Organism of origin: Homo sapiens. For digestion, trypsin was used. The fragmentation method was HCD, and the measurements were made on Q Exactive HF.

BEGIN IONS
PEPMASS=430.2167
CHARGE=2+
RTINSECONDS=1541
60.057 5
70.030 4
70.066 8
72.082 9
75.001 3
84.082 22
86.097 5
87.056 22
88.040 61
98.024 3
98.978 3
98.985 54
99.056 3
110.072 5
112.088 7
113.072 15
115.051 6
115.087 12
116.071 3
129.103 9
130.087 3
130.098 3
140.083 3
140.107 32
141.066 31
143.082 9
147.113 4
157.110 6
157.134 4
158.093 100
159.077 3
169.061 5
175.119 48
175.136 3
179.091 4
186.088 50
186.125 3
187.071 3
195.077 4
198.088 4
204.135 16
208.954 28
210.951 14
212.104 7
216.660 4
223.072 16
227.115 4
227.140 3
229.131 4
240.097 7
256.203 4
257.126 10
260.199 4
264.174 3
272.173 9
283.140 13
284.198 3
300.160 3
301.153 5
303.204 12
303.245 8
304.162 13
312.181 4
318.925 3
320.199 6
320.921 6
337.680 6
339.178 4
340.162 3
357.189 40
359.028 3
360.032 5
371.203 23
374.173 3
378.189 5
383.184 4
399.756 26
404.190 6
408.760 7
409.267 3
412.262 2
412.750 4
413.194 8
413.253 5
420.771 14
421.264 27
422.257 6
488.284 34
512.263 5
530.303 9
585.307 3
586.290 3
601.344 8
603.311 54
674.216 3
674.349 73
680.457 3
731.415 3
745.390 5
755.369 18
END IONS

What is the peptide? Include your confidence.
- NAADK[+56.0262]ER [fairly confident]

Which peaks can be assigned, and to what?
175.119	y1
304.162	y2
488.284	y3
603.311	y4
674.349	y5
337.680	y5^2+
745.390	y6
186.088	b2
257.126	b3
157.110	y1-H2O
586.290	y4-NH3
169.061	b2-NH3
240.097	b3-NH3
87.056	a1
158.093	a2
229.131	a3
88.040	imm(D)
112.088	imm(R-NH3)

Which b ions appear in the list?
b2 and b3.

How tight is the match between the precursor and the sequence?
The calculated value is m/z 430.2170, and the resulting error is -0.8 ppm.

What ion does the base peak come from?
Ion a2 is the peak at m/z 158.093: the first 2 residues (NA), charge 1+, minus CO.